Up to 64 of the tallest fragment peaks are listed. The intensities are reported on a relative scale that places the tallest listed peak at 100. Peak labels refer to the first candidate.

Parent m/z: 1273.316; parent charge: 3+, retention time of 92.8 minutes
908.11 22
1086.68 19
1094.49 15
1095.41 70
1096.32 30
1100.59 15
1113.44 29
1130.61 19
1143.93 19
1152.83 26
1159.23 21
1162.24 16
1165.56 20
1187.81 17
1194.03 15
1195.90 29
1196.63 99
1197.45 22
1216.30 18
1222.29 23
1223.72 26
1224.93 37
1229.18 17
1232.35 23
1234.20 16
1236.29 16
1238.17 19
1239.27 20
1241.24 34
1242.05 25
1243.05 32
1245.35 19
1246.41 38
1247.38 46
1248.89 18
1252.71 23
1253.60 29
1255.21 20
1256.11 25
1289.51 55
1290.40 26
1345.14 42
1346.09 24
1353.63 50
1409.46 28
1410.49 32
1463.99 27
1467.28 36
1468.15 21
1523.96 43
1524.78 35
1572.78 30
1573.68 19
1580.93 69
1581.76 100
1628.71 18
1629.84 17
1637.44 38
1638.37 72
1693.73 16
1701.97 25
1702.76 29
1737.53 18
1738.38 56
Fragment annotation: nothing assigned
Ranking: unassigned
Measured neutral mass: 3816.926 Da

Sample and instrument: The digest was prepared with trypsin. Fragmented by CID. Low-resolution MS/MS; allow 0.5 m/z on fragment masses.